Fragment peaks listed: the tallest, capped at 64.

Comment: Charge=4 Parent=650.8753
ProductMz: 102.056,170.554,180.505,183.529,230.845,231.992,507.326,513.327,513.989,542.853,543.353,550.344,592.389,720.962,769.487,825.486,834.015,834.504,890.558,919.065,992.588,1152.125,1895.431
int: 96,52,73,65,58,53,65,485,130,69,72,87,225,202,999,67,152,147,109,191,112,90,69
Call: VSIGEMFGLEPGSIVTGKLVAALRR, 90%
Modified residues: none; Elemental formula: C116H198N32O33S; Cleavages seen: 8 of 24; Protein match: NAD(P)-dependent iron-only hydrogenase catalytic subunit (SAMN02745219_01250, A0A1M6EME0); Protein positions: 236-260
Matched peaks: 769.487 y15 2+, 513.327 y15 3+, 592.389 y11 2+, 720.962 y14 2+, 919.065 y18 2+, 834.015 y16 2+, 992.588 y19 2+, 890.558 y17 2+, 102.056 E immonium, 543.353 y10 2+ isotope, 542.853 y10 2+, 825.486 y16-NH3 2+

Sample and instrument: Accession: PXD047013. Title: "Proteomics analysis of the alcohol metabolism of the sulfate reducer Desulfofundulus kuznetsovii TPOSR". The biological material was derived from Desulfofundulus sp. TPOSR. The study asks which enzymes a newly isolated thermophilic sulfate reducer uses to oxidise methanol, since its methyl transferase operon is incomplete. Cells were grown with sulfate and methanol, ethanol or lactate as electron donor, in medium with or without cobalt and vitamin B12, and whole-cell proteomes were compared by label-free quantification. Experimental condition: strain: TPOSR (DSM 110707); genome: GCF_011393055.1; material: cells; treatment: methanol (20 mM) as electron donor; time: mid-exponential phase. The proteins were cleaved with trypsin. Acquisition details: instrument Orbitrap Exploris 480, fragmentation HCD.